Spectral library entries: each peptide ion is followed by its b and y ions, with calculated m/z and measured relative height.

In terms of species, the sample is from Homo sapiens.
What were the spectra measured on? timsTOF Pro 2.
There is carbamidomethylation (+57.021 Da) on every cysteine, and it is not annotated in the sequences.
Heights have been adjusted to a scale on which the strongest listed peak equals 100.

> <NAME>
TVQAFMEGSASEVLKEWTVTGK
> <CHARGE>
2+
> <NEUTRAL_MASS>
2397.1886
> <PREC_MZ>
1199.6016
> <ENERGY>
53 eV
mz & Relative & Annotation \\
400.219 & 16 & b4 \\
505.298 & 43 & y5 \\
547.287 & 18 & b5 \\
678.328 & 100 & b6 \\
807.371 & 48 & b7 \\
1022.461 & 39 & b10 \\
1337.604 & 44 & b13 \\

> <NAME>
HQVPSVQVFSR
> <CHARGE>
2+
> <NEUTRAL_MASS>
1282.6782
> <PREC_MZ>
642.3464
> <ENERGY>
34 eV
mz & Relative & Annotation \\
262.151 & 27 & y2 \\
266.125 & 45 & b2 \\
365.193 & 100 & b3 \\
409.219 & 27 & y3 \\
508.288 & 5 & y4 \\
636.346 & 6 & y5 \\
648.346 & 40 & b6 \\
735.415 & 11 & y6 \\
822.447 & 5 & y7 \\
875.473 & 5 & b8 \\
919.500 & 91 & y8 \\
1018.568 & 9 & y9 \\
1109.574 & 22 & b10 \\
1146.627 & 41 & y10 \\

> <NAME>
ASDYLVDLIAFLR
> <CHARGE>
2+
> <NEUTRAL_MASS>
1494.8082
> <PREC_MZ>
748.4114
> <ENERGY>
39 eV
mz & Relative & Annotation \\
274.103 & 54 & b3 \\
435.271 & 55 & y3 \\
506.309 & 14 & y4 \\
550.251 & 19 & b5 \\
732.477 & 46 & y6 \\
847.504 & 30 & y7 \\
946.572 & 14 & y8 \\
1059.656 & 16 & y9 \\
1337.746 & 100 & y11 \\

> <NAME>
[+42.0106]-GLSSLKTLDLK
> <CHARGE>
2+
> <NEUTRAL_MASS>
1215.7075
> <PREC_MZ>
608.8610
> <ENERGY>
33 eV
mz & Relative & Annotation \\
387.187 & 100 & b4 \\
488.308 & 85 & y4 \\
500.271 & 56 & b5 \\
717.451 & 66 & y6 \\
830.535 & 80 & y7 \\
917.567 & 41 & y8 \\

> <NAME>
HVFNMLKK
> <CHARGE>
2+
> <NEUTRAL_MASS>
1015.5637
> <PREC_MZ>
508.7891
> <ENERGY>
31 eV
mz & Relative & Annotation \\
275.208 & 33 & y2 \\
384.203 & 100 & b3 \\
498.246 & 39 & b4 \\
519.332 & 17 & y4 \\
629.286 & 58 & b5 \\
742.370 & 84 & b6 \\
780.444 & 16 & y6 \\
879.512 & 33 & y7 \\

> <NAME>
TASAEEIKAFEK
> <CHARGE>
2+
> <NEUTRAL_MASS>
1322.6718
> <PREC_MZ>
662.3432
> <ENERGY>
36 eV
mz & Relative & Annotation \\
260.124 & 13 & b3 \\
276.155 & 13 & y2 \\
423.224 & 73 & y3 \\
460.204 & 71 & b5 \\
494.261 & 17 & y4 \\
589.246 & 37 & b6 \\
622.356 & 72 & y5 \\
702.330 & 47 & b7 \\
735.440 & 100 & y6 \\
864.483 & 14 & y7 \\
901.463 & 33 & b9 \\
993.525 & 64 & y8 \\
1151.594 & 33 & y10 \\
1177.573 & 31 & b11 \\

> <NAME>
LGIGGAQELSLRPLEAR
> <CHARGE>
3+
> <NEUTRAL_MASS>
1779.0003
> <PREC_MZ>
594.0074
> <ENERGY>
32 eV
mz & Relative & Annotation \\
246.156 & 7 & y2 \\
471.280 & 29 & y8²⁺ \\
488.283 & 18 & y4 \\
527.822 & 12 & y9²⁺ \\
585.336 & 33 & y5 \\
592.343 & 20 & y10²⁺ \\
597.336 & 9 & b7 \\
656.373 & 11 & y11²⁺ \\
691.891 & 20 & y12²⁺ \\
720.402 & 16 & y13²⁺ \\
741.437 & 3 & y6 \\
748.913 & 100 & y14²⁺ \\
805.455 & 41 & y15²⁺ \\
833.965 & 18 & y16²⁺ \\
941.553 & 7 & y8 \\
1054.637 & 3 & y9 \\
1195.679 & 10 & b12 \\

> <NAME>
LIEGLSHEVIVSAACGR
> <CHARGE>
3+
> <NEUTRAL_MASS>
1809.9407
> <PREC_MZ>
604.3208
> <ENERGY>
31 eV
mz & Relative & Annotation \\
232.140 & 36 & y2 \\
440.232 & 46 & b8²⁺ \\
463.208 & 15 & y4 \\
466.753 & 49 & y9²⁺ \\
526.324 & 28 & b5 \\
534.245 & 41 & y5 \\
599.803 & 51 & y11²⁺ \\
621.277 & 50 & y6 \\
643.320 & 10 & y12²⁺ \\
699.862 & 29 & y13²⁺ \\
720.346 & 41 & y7 \\
728.372 & 100 & y14²⁺ \\
750.414 & 54 & b7 \\
792.894 & 41 & y15²⁺ \\
833.430 & 86 & y8 \\
849.436 & 25 & y16²⁺ \\
879.457 & 24 & b8 \\
932.498 & 23 & y9 \\
978.525 & 64 & b9 \\
1061.541 & 12 & y10 \\
1091.609 & 13 & b10 \\
1198.600 & 11 & y11 \\

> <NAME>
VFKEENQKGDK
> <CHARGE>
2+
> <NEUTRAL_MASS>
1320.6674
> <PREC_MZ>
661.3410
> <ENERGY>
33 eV
mz & Relative & Annotation \\
319.161 & 100 & y3 \\
447.256 & 34 & y4 \\
504.282 & 63 & b4 \\
575.315 & 51 & y5 \\
689.358 & 10 & y6 \\
818.400 & 48 & y7 \\
947.443 & 31 & y8 \\
1075.538 & 49 & y9 \\
1175.569 & 11 & b10 \\
1222.606 & 29 & y10 \\

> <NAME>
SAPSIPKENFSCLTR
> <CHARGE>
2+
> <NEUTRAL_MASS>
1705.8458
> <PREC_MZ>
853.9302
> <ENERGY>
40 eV
mz & Relative & Annotation \\
256.129 & 97 & b3 \\
343.161 & 14 & b4 \\
456.245 & 96 & b5 \\
549.281 & 58 & y4 \\
636.313 & 41 & y5 \\
810.436 & 61 & b8 \\
897.425 & 14 & y7 \\
924.479 & 67 & b9 \\
1026.467 & 57 & y8 \\
1154.562 & 49 & y9 \\
1251.615 & 100 & y10 \\

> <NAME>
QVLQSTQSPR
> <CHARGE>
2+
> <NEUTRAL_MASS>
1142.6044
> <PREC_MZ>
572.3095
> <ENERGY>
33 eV
mz & Relative & Annotation \\
228.134 & 12 & b2 \\
272.172 & 12 & y2 \\
341.218 & 22 & b3 \\
359.204 & 43 & y3 \\
487.262 & 38 & y4 \\
556.309 & 34 & b5 \\
588.310 & 47 & y5 \\
657.357 & 22 & b6 \\
675.342 & 100 & y6 \\
785.415 & 15 & b7 \\
803.401 & 33 & y7 \\
872.447 & 25 & b8 \\
916.485 & 98 & y8 \\
1015.553 & 17 & y9 \\